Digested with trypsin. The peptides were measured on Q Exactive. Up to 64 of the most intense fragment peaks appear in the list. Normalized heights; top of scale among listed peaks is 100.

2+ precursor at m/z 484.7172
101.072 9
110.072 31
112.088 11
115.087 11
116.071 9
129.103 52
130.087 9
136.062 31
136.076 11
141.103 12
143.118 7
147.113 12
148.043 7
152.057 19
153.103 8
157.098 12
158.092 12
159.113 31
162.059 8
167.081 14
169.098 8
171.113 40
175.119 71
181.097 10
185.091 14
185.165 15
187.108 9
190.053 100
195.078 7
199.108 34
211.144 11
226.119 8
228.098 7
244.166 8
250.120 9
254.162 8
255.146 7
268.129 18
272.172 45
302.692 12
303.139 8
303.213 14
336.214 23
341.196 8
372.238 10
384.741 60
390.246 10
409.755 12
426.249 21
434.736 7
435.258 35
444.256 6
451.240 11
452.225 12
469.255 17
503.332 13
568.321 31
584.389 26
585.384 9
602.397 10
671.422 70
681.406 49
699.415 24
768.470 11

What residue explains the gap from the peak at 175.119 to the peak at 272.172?
The residue mass of proline (P) is 97.053, which matches the gap of 97.053.

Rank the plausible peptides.
(+42.01)-M(+15.99)IVQS(+79.97)PR (prob. 99%)

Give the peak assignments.
101.072	immonium Q
112.088	immonium R-NH3
158.092	y1-NH3
162.059	a1
175.119	y1
190.053	b1
254.162	y2-H2O
255.146	y2-NH3
272.172	y2
303.139	b2
341.196	y3-H3PO4
469.255	y4-H3PO4
568.321	y5-H3PO4
681.406	y6-H3PO4

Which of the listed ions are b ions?
b1 and b2.

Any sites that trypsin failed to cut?
No.

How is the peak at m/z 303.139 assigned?
Peak at m/z 303.139, assigned b2: the first 2 residues (MI), charge 1+.

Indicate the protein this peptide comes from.
DNA polymerase epsilon subunit B (NCU10155, Q7S126), residues 1 to 7.